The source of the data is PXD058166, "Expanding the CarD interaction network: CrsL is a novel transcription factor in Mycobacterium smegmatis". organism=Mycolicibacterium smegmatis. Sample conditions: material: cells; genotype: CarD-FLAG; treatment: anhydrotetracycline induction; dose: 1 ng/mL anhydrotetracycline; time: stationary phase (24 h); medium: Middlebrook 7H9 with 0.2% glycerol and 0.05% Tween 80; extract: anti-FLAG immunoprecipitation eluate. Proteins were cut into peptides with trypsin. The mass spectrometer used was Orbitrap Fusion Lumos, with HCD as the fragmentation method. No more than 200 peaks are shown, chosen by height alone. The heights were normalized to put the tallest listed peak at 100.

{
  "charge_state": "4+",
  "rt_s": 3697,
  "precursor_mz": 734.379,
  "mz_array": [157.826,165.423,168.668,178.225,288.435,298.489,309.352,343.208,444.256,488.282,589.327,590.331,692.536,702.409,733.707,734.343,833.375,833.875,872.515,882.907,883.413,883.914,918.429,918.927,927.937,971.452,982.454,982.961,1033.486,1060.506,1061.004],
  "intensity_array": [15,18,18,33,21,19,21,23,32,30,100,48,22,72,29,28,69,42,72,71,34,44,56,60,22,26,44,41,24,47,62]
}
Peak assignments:
- 488.282: y4
- 589.327: y5 +T
- 702.409: y6 +L
- 872.515: y8 +GL
- 833.375: b16++
- 882.907: b17++ +V
- 918.429: b18++ +A
- 982.454: b19++ +Q
- 1060.506: b21++ +VG
- 590.331: y5 13C
- 833.875: b16++ 13C
- 883.413: b17++ 13C
- 883.914: b17++ 13C2
- 918.927: b18++ 13C
- 982.961: b19++ 13C
- 1061.004: b21++ 13C
Putative peptide: AEDDAAHAVAVVHTDYVAQVGLLTELAR 0.90
Explained intensity: 72%; Bond coverage: 9 of 27; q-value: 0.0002; Source protein: Short chain dehydrogenase (MSMEG_3879, A0QZ32); Neutral mass: 2933.487 Da; Residues whose order the peaks leave open: A1-Y16, E25-R28